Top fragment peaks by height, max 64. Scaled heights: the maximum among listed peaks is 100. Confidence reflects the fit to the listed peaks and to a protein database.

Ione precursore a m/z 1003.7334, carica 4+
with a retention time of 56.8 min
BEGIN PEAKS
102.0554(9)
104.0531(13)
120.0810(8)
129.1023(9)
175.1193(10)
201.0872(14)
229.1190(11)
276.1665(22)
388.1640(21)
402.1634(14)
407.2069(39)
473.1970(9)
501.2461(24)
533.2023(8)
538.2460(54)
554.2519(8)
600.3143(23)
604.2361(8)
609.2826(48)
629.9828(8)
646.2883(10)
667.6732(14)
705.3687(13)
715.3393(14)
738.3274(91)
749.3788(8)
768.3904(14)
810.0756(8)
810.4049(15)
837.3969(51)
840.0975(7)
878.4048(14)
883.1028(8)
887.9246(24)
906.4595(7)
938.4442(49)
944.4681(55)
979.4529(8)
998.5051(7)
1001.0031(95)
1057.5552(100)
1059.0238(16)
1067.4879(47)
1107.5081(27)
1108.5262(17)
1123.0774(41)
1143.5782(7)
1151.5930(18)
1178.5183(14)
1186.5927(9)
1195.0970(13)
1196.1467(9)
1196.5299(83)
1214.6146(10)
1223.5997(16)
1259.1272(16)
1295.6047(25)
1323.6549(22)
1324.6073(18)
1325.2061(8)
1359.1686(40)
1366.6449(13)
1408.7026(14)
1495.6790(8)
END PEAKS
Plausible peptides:
- SYHLVDYTGAPDAERVIILMGSGAEAVEETVEAMMTR - firm, 99%
Modified residues: none
Calculated monoisotopic mass: 4010.9064 Da
Explained intensity: 85%
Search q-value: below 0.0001
Source protein: Pyruvate flavodoxin/ferredoxin oxidoreductase domain protein (Amuc_0799, B2UQ98)
Residues: 261-297
Species: Akkermansia muciniphila
Residues the ladder does not order: S1-H3, G9-A10, P11-V16
Peak annotations: 1057.5552 is b(19)^2+, 1001.0031 is b(18)^2+, 738.3274 is y(6), 1196.5299 is y(10), 944.4681 is b(17)^2+, 538.2460 is y(4), 837.3969 is y(7), 938.4442 is y(8), 609.2826 is y(5), 1067.4879 is y(9), 1123.0774 is b(20)^2+, 1359.1686 is b(26)^2+, 407.2069 is y(3), 1107.5081 is b(10), 1295.6047 is y(11), 887.9246 is b(16)^2+, 501.2461 is b(4), 600.3143 is b(5), 1323.6549 is b(25)^2+, 276.1665 is y(2), 388.1640 is b(3), 1151.5930 is b(21)^2+, 1259.1272 is b(24)^2+, 1223.5997 is b(23)^2+, 1408.7026 is b(27)^2+, 667.6732 is b(18)^3+, 715.3393 is b(6), 1178.5183 is y(10)-H2O, 201.0872 is int. AE, 878.4048 is b(7), 705.3687 is b(19)^3+, 104.0531 is imm(M), 1195.0970 is b(22)^2+, 1366.6449 is y(12), 229.1190 is int. VE, 1214.6146 is b(23)-H2O^2+, 175.1193 is y(1), 102.0554 is imm(E), 1186.5927 is b(22)-NH3^2+, 629.9828 is b(17)^3+, 979.4529 is b(8), 1495.6790 is y(13)

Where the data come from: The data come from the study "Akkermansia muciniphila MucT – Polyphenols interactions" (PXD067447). Taxonomy: Akkermansia muciniphila ATCC BAA-835. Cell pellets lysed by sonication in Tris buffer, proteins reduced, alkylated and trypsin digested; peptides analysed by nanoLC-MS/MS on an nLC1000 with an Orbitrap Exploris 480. The sample: strain: MucT (ATCC BAA-835); material: cells; medium: basal medium; treatment: vehicle control; time: 21 h. Protein digestion was performed with trypsin. Instrument: Orbitrap Exploris 480 (fragmentation by HCD).